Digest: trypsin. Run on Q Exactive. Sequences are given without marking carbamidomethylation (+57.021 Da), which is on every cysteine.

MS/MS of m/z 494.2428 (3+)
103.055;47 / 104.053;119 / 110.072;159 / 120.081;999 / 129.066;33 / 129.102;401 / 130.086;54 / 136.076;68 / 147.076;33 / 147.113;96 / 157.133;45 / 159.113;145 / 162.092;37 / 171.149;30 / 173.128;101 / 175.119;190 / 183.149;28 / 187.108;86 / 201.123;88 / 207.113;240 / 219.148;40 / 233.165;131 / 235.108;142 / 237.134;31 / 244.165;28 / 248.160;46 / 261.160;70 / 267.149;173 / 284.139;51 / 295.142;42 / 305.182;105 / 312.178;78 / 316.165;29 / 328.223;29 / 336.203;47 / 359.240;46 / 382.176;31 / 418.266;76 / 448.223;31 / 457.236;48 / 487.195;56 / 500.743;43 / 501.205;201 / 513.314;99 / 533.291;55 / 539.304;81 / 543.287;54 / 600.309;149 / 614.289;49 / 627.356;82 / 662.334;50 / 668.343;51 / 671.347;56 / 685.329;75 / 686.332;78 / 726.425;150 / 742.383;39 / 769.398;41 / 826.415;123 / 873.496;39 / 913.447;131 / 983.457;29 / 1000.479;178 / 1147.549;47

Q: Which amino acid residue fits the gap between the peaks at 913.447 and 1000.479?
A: The distance between the peaks is 87.032, which fits the residue mass of serine (S), 87.032.

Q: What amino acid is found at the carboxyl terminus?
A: R = arginine.

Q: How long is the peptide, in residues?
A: 13 residues long.

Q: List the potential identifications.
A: VSFFSSGTENLHR, 99%

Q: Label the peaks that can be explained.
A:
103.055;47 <unknown> / 104.053;119 <unknown> / 110.072;159 <H immonium> / 120.081;999 <F immonium> / 129.066;33 <unknown> / 129.102;401 <unknown> / 130.086;54 <unknown> / 136.076;68 <unknown> / 147.076;33 <unknown> / 147.113;96 <unknown> / 157.133;45 <unknown> / 159.113;145 <a2> / 162.092;37 <unknown> / 171.149;30 <unknown> / 173.128;101 <unknown> / 175.119;190 <y1> / 183.149;28 <unknown> / 187.108;86 <b2> / 201.123;88 <unknown> / 207.113;240 <unknown> / 219.148;40 <unknown> / 233.165;131 <unknown> / 235.108;142 <unknown> / 237.134;31 <unknown> / 244.165;28 <unknown> / 248.160;46 <unknown> / 261.160;70 <unknown> / 267.149;173 <unknown> / 284.139;51 <unknown> / 295.142;42 <unknown> / 305.182;105 <unknown> / 312.178;78 <y2> / 316.165;29 <b3-H2O> / 328.223;29 <unknown> / 336.203;47 <unknown> / 359.240;46 <unknown> / 382.176;31 <int(SFF)> / 418.266;76 <unknown> / 448.223;31 <y8-H2O 2+> / 457.236;48 <unknown> / 487.195;56 <unknown> / 500.743;43 <y9 2+> / 501.205;201 <unknown> / 513.314;99 <unknown> / 533.291;55 <unknown> / 539.304;81 <y4> / 543.287;54 <unknown> / 600.309;149 <unknown> / 614.289;49 <unknown> / 627.356;82 <unknown> / 662.334;50 <unknown> / 668.343;51 <y5> / 671.347;56 <unknown> / 685.329;75 <unknown> / 686.332;78 <unknown> / 726.425;150 <unknown> / 742.383;39 <unknown> / 769.398;41 <y6> / 826.415;123 <y7> / 873.496;39 <unknown> / 913.447;131 <y8> / 983.457;29 <y9-NH3> / 1000.479;178 <y9> / 1147.549;47 <y10>
Probably mixed in: VVHSFDMEDIGTK, 3+, precursor 493.24. Ions: y1 147.113, y2 248.160, y3 305.182, b3 336.203, y4 418.266, y5 533.291, y6 662.334, b6 685.329